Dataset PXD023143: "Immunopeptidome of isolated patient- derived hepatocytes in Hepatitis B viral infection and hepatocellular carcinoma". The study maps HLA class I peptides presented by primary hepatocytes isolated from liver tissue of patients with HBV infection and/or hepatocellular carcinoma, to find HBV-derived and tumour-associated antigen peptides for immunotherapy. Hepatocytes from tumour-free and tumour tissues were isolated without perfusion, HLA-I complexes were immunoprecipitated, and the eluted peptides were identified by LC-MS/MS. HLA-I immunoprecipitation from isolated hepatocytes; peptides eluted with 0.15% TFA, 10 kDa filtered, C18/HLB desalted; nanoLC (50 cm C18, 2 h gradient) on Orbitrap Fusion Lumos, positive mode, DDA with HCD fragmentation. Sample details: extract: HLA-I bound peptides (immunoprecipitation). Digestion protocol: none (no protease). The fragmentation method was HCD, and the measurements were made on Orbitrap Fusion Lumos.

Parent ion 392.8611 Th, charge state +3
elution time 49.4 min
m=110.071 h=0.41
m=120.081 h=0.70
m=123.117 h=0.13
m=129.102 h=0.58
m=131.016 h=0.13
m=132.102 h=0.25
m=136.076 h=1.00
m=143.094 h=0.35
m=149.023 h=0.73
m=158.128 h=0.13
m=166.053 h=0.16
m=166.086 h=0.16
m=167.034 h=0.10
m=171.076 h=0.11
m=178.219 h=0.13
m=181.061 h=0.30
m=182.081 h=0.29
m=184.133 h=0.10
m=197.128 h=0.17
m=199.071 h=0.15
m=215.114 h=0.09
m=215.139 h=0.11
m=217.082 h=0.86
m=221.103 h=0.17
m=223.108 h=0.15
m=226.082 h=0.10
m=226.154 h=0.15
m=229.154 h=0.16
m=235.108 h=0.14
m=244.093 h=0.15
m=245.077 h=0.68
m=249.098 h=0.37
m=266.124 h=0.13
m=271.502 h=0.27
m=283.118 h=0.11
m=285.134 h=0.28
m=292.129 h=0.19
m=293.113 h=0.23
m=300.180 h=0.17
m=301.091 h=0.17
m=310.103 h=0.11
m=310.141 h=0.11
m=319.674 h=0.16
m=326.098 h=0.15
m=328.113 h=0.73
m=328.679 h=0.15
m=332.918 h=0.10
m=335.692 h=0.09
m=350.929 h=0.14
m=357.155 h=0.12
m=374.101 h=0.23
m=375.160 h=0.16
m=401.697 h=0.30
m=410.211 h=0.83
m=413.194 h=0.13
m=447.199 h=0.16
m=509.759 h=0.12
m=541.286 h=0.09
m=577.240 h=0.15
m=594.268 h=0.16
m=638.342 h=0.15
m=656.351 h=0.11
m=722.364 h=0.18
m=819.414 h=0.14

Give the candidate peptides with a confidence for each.
  DELPKFHQY (0.99)

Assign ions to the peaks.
{"imm(Y)": 136.076, "a2+": 217.082, "y6++": 410.211, "imm(F)": 120.081, "b2+": 245.077, "imm(H)": 110.071, "y6-NH3++": 401.697, "y1+": 182.081, "y2-NH3+": 293.113, "y2-H2O+": 292.129, "y5+": 722.364, "y3+": 447.199, "y4+": 594.268, "y4-NH3+": 577.240, "internal PKFHQ": 638.342, "y6+": 819.414, "internal FHQ": 413.194, "y2+": 310.141, "internal KFHQ": 541.286}

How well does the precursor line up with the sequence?
We calculate m/z 392.8610, so the error is +0.3 ppm.

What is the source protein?
Dynamin-binding protein (DNMBP, Q6XZF7), residues 1166 to 1174.

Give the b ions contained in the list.
b2.